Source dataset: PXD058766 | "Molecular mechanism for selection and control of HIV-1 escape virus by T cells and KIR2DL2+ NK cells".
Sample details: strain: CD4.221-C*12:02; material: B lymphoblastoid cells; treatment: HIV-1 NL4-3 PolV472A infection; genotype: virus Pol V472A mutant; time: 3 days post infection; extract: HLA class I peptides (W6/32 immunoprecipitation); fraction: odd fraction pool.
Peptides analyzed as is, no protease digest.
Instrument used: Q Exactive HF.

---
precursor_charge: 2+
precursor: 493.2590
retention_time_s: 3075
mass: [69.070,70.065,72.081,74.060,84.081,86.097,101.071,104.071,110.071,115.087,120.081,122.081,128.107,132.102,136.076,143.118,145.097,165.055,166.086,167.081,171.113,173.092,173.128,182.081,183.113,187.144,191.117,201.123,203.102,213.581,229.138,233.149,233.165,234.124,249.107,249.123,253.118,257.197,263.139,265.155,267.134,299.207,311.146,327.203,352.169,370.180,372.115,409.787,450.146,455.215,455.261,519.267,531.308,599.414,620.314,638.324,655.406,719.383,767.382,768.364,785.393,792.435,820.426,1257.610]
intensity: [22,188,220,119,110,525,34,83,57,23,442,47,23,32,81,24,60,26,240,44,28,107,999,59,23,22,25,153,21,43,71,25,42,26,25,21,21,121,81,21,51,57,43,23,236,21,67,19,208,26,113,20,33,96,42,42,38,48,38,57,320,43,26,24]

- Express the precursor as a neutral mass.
  Applying (m/z − 1.00728) × 2 yields 984.503 Da.

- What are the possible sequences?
  SIFRTNTF
Match probability: 0.90
Also possible: nothing close

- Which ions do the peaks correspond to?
  a2 173.128, imm(L/I) 86.097, imm(F) 120.081, y6 785.393, y1 166.086, b2 201.123, imm(T) 74.060, y6-NH3 768.364, y2 267.134, b6 719.383, a7 792.435, y5-H2O 620.314, y5 638.324, y6-H2O 767.382, b7 820.426, b2-H2O 183.113, y2-H2O 249.123, int FRTN 519.267

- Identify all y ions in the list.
  y1, y2, y5 and y6.

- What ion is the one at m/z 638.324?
  The m/z 638.324 peak is y5, meaning the last 5 residues (RTNTF), charge 1+.

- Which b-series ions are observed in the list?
  b2, b6 and b7.